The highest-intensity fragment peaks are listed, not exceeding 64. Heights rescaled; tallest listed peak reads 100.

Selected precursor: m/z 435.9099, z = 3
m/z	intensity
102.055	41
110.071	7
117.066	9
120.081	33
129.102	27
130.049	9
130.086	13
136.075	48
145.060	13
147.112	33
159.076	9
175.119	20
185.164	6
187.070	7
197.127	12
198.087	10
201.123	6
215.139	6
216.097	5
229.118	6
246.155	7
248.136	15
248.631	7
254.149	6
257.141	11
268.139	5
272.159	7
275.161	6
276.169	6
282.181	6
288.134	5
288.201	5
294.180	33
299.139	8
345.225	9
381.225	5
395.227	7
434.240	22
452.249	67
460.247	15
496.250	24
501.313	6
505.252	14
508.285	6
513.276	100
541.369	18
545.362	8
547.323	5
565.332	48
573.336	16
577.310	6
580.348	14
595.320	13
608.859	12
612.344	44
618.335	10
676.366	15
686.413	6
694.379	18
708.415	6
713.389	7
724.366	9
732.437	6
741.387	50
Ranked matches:
1) QRLDVELGTFK: 0.99
Mass error: -0.7 ppm | Intensity explained: 67% | Cleavages seen: 7 of 10 | Species: Nasonia vitripennis
Ion assignments:
102.055	41	imm(E)
110.071	7	?
117.066	9	?
120.081	33	imm(F)
129.102	27	y1-H2O
130.049	9	?
130.086	13	y1-NH3
136.075	48	?
145.060	13	?
147.112	33	y1
159.076	9	int(GT)
175.119	20	?
185.164	6	?
187.070	7	?
197.127	12	?
198.087	10	?
201.123	6	int(LD-CO)
215.139	6	?
216.097	5	?
229.118	6	int(LD)
246.155	7	?
248.136	15	b4-H2O++
248.631	7	b4-NH3++
254.149	6	int(LGT-H2O)
257.141	11	b4++
268.139	5	b2-NH3
272.159	7	int(LGT)
275.161	6	?
276.169	6	y2-H2O
282.181	6	?
288.134	5	?
288.201	5	?
294.180	33	y2
299.139	8	?
345.225	9	?
381.225	5	b3-NH3
395.227	7	y3
434.240	22	y4-H2O
452.249	67	y4
460.247	15	?
496.250	24	b4-NH3
501.313	6	?
505.252	14	?
508.285	6	?
513.276	100	b4
541.369	18	?
545.362	8	?
547.323	5	y5-H2O
565.332	48	y5
573.336	16	?
577.310	6	?
580.348	14	?
595.320	13	b5-NH3
608.859	12	?
612.344	44	b5
618.335	10	?
676.366	15	y6-H2O
686.413	6	?
694.379	18	y6
708.415	6	?
713.389	7	a6
724.366	9	b6-NH3
732.437	6	?
741.387	50	b6

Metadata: The material is from Nasonia vitripennis. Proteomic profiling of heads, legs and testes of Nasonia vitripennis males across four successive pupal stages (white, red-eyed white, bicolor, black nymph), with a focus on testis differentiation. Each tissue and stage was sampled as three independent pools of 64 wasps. Proteins were digested with trypsin. Acquisition instrument: Q Exactive HF.